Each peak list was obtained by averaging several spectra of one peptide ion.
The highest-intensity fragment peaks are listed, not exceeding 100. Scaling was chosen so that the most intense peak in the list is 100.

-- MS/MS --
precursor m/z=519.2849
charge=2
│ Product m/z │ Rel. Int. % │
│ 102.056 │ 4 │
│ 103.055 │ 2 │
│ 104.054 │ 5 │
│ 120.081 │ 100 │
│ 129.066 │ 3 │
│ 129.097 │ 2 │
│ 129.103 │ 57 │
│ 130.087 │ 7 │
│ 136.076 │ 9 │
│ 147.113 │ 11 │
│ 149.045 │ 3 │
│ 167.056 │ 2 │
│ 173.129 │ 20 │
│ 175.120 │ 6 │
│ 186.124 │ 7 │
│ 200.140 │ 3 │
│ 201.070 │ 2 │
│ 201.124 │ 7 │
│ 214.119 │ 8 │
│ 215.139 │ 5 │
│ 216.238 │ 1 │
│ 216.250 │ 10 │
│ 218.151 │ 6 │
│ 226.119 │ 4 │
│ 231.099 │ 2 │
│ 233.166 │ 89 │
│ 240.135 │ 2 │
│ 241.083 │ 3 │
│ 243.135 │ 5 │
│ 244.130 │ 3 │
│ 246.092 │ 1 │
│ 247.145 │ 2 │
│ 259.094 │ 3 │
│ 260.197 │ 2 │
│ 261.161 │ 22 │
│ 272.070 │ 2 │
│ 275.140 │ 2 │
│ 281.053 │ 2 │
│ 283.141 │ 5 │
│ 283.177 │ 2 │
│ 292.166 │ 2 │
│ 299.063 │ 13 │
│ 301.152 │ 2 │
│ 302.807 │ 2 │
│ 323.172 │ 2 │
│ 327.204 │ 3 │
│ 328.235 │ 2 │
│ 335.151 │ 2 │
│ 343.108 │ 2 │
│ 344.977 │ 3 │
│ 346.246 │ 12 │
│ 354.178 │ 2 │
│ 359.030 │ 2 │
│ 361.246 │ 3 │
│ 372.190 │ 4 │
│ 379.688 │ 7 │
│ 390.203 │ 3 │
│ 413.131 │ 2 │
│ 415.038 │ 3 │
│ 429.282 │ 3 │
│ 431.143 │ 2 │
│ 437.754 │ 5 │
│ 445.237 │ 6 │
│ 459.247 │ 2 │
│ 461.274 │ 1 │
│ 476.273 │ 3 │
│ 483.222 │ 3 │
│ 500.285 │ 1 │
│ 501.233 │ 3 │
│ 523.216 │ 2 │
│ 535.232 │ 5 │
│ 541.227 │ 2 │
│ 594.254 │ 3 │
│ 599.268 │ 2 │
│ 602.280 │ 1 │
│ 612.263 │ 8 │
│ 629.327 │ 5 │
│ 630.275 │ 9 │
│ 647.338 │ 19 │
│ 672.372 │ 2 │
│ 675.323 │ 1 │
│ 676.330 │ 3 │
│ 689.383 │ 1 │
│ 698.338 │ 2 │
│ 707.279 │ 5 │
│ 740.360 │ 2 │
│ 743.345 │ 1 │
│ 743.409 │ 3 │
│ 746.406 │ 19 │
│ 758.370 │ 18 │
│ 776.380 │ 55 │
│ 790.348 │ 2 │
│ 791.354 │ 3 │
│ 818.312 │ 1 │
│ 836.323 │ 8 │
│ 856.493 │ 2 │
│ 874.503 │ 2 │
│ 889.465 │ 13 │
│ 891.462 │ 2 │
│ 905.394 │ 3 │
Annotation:
- y1-H2O, 129.10
- y7, 746.41
- y1, 147.11
- Imm-Y, 136.08
- y1-NH3, 130.09
- y8^2+, 437.75
- y4, 476.27
- y3, 361.25
- b8, 891.46
- y8, 874.50
- b2-NH3, 275.14
- y2, 260.20
- y4-NH3, 459.25
- b2, 292.17
- y8-H2O, 856.49
- y6, 689.38
Candidate: YKGNVDTLK
Confidence: fairly confident
Formula: C46H76N12O15; Calculated monoisotopic mass: 1036.5553 Da; Intensity explained: 17%; Bonds covered: 7 of 8; Protein: Phosphoglycerol transferase I (mdoB, P39401); Residues: 608-616; Species: Escherichia coli

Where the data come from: Species sampled: Escherichia coli. How were the ions fragmented? By HCD.